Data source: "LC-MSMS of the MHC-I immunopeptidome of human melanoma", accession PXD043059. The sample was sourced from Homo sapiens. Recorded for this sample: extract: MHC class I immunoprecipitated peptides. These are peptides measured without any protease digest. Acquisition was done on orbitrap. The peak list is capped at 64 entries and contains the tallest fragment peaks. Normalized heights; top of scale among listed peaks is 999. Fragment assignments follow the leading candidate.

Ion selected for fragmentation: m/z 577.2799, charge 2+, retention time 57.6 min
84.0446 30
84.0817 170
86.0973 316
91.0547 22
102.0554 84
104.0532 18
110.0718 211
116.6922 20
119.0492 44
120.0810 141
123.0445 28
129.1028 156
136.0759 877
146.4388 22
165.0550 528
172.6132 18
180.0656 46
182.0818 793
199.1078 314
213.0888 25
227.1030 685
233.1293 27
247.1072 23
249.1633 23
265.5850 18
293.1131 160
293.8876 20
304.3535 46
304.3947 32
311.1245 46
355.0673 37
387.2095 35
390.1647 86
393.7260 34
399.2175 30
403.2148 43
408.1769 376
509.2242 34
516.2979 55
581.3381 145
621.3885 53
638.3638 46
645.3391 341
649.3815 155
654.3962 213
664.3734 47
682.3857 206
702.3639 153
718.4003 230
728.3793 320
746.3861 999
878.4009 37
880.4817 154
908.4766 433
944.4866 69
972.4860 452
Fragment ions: 84.0446 [imm. E-H2O] | 86.0973 [imm. L/I] | 102.0554 [imm. E] | 104.0532 [imm. M] | 136.0759 [imm. Y] | 182.0818 [y1] | 199.1078 [internal-TP] | 227.1030 [internal-PE] | 293.1131 [y2-H2O] | 311.1245 [y2] | 390.1647 [y3-H2O] | 403.2148 [b3] | 408.1769 [y3] | 509.2242 [y4] | 516.2979 [b4] | 581.3381 [b5-CH4SO] | 645.3391 [b5] | 682.3857 [b6-CH4SO] | 728.3793 [b6-H2O] | 746.3861 [b6] | 944.4866 [a8] | 972.4860 [b8]
Ranked matches:
1) RVM[Oxidation]LETPEY (fairly high)
Molecular formula: C50H80N12O17S | Calculated mass: 1152.5485 Da | Precursor error: -2.8 ppm | Bond coverage: 6 of 8 | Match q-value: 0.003 | Protein match: CYFIP-related Rac1 interactor B (CYRIB, Q9NUQ9) | Location: 232-240